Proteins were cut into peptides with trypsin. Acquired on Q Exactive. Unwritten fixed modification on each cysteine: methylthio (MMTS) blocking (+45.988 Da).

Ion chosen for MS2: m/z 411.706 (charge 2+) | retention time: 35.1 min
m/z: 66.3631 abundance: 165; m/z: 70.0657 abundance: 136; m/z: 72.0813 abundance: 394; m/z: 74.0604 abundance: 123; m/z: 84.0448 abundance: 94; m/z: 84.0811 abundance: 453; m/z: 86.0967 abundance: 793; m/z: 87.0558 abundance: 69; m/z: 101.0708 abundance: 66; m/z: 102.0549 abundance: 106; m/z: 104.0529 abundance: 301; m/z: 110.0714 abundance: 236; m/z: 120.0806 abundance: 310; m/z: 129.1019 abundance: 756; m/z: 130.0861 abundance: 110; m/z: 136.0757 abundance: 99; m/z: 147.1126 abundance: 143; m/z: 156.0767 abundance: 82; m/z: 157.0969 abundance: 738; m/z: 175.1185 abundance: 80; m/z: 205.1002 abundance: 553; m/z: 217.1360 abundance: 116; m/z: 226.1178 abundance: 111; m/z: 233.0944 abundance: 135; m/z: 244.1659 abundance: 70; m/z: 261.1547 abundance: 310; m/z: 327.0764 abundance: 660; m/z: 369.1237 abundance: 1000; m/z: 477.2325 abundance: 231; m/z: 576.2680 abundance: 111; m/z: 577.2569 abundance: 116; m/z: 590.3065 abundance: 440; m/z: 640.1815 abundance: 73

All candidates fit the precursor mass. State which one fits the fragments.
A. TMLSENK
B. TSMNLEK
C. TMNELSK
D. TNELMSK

Choice A, TMLSENK.

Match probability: 0.98
Peaks accounted for: y1 +K at 147.1126, y2 +N at 261.1547, y4 +SE at 477.2325, y5 +L at 590.3065, b2 +TM at 233.0944, y1-H2O at 129.1019, y1-NH3 at 130.0861, a1 at 74.0604, a2 at 205.1002, Imm-E-H2O at 84.0448, Imm-K-NH3 at 84.0811, Imm-L/I at 86.0967, Imm-N at 87.0558, Imm-E at 102.0549, Imm-M at 104.0529